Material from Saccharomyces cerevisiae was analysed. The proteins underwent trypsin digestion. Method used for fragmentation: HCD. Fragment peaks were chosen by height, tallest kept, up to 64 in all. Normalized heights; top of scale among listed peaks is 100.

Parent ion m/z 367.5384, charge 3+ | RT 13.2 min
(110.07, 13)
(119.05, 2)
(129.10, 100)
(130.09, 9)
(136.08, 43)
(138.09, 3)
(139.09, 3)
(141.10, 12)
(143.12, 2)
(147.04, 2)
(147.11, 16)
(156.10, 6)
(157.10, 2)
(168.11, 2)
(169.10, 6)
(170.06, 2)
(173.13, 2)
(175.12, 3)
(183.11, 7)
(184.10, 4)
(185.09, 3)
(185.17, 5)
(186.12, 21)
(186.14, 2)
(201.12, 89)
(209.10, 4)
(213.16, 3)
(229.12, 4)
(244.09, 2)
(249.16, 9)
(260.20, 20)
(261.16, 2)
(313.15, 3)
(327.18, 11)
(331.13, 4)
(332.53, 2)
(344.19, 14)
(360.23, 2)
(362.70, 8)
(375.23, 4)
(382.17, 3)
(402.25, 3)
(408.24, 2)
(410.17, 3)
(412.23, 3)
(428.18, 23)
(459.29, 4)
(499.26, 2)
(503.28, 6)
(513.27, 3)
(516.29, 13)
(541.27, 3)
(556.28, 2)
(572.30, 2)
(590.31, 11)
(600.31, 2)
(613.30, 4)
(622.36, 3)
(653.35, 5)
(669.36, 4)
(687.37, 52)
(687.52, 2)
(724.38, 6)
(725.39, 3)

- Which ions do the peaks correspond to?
  129.10  y1-H2O
130.09  y1-NH3
147.11  y1
201.12  a2
229.12  b2
244.09  int(GAD)
260.20  y2
313.15  int(PSGA)
331.13  int(SGAD)
344.19  y7++
375.23  y3
408.24  y8++
428.18  int(PSGAD)
503.28  y5
572.30  y6-H2O
590.31  y6
669.36  y7-H2O
687.37  y7

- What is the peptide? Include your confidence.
  DLGKPSGADLK [high, 99%]